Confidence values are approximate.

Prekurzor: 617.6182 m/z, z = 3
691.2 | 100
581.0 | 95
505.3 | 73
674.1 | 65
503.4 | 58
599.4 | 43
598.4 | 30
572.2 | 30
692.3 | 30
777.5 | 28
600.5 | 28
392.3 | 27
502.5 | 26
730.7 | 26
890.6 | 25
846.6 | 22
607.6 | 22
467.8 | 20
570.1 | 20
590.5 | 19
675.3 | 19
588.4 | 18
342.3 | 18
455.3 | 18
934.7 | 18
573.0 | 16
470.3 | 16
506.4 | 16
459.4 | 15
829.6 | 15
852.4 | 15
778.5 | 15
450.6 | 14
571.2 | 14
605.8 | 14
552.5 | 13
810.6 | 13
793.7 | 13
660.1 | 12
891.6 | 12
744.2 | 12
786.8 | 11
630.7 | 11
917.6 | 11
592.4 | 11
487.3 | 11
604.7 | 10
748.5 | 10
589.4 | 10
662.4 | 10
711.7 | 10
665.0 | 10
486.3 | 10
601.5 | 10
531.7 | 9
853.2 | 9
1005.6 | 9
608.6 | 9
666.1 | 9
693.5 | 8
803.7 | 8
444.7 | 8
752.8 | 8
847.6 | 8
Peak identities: y3 (392.3) | y4 (505.3) | y8 (846.6) | y9 (917.6) | y10++ (552.5) | y11++ (581.0) | y12++ (630.7) | b5 (592.4) | b6 (691.2) | b7 (748.5) | b8++ (467.8) | b9 (1005.6) | b9++ (503.4) | b13++ (674.1) | b15++ (810.6) | y4 M+1 (506.4) | b6 M+1 (692.3) | y8 M+1 (847.6)
Call: SC(cam)VC(pam)AVGWAGNGILC(cam)GR
Est. probability: 0.85
Modifications: carbamidomethylation on C2, propionamide on C4 and carbamidomethylation on C15
Elemental formula: C76H123N25O23S3
Precursor mass error: -3.1 ppm
Intensity explained: 45%
Backbone bonds with an ion: 8 of 16
Source protein: Cartilage oligomeric matrix protein (COMP, P49747)
Protein's organism: Homo sapiens
Residues the ladder does not order: S1-A5, G10-I13, G16-R17

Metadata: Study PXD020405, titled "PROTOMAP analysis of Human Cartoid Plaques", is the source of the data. Sample origin: Homo sapiens. Sample details: material: carotid atherosclerotic plaque tissue; clinical group: carotid atherosclerosis; method: SDS-PAGE in-gel tryptic digest, label-free LC-MS/MS; fraction: gel band 5. Proteins were digested with trypsin. Fragmentation was carried out by CID. Fragment tolerance: 0.5 m/z.